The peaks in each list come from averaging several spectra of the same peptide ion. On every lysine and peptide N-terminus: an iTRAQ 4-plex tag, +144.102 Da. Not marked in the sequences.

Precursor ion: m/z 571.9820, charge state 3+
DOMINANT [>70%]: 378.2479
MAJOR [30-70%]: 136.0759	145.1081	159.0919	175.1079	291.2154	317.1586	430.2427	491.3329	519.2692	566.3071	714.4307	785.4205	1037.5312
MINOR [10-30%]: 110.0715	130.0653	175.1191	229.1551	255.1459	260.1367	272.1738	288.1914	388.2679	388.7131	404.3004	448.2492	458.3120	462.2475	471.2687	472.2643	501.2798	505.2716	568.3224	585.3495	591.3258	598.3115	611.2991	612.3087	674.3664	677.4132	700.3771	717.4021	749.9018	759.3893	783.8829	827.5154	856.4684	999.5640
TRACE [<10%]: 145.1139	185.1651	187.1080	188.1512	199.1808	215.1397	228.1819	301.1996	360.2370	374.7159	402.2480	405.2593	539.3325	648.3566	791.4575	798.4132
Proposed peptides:
  AFREQFNWLSK | confident
Modifications: only the fixed ones | Molecular formula: C75[13C]6H120N20[15N]2O19 | Bond coverage: 9 of 10 | Stretches of unproven order: F2-R3
Peak labels: 291.2154 is y1 | 378.2479 is y2 | 491.3329 is y3 | 677.4132 is y4 | 791.4575 is y5 | 598.3115 is y8^2+ | 749.9018 is y10^2+ | 648.3566 is b4 | 388.7131 is b5^2+ | 462.2475 is b6^2+ | 1037.5312 is b7 | 519.2692 is b7^2+ | 612.3087 is b8^2+ | 360.2370 is y2-H2O | 759.3893 is b5-NH3 | 188.1512 is a1 | 566.3071 is p-NH3^3+ | 159.0919 is imm. W | 145.1081 is intact tag

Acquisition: The sample under study is from Plasmodium falciparum. The method of fragmentation was HCD.